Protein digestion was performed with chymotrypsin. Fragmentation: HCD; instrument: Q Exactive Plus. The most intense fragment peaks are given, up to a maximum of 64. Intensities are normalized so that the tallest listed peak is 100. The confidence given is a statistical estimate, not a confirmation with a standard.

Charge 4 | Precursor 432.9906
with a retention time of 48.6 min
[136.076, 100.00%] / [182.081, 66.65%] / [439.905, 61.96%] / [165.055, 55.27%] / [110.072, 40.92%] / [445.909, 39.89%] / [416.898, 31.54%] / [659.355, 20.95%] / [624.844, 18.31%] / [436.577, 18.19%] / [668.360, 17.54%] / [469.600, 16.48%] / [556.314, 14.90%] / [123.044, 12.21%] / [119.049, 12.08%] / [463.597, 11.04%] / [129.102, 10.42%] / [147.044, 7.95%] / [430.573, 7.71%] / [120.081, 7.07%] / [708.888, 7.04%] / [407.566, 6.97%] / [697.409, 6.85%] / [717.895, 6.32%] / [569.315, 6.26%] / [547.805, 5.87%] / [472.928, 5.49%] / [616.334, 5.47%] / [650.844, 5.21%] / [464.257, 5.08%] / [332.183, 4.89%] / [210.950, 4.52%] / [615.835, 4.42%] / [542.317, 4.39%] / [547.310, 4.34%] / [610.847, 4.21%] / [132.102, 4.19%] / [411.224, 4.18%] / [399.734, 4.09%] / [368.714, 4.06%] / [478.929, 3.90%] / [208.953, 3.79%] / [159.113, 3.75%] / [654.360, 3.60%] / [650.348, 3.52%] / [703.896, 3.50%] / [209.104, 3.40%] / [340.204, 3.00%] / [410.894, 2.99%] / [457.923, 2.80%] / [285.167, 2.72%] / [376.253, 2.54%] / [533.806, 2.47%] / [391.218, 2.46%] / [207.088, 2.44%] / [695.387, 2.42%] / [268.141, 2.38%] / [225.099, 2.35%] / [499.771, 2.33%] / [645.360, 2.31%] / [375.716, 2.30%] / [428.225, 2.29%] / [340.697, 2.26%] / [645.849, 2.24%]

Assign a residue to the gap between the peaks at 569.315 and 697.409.
Here the gap is 128.094, a match for lysine (K) with its residue mass of 128.095.

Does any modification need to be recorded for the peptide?
No, nothing to report.

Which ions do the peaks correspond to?
182.081 is y1, 285.167 is b2, 569.315 is b5, 697.409 is b6, 399.734 is b7^2+, 464.257 is b8^2+, 556.314 is b10^2+, 624.844 is b11^2+, 416.898 is b11^3+, 668.360 is b12^2+, 445.909 is b12^3+, 717.895 is b13^2+, 478.929 is b13^3+, 268.141 is b2-NH3, 340.204 is b6-H2O^2+, 340.697 is b6-NH3^2+, 391.218 is b7-NH3^2+, 547.310 is b10-H2O^2+, 547.805 is b10-NH3^2+, 615.835 is b11-H2O^2+, 616.334 is b11-NH3^2+, 659.355 is b12-H2O^2+, 708.888 is b13-H2O^2+, 207.088 is int. HS-H2O, 209.104 is int. AH, 225.099 is int. HS, 110.072 is imm H, 136.076 is imm Y

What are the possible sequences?
1. QRLGNKTEIAHSVLY | 99%

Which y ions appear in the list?
y1.

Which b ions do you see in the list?
b2, b5, b6, b7, b8, b10, b11, b12 and b13.

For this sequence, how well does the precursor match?
The m/z calculates to 432.9902, so the error is +0.8 ppm.

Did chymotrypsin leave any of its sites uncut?
2, namely after L3 and L14.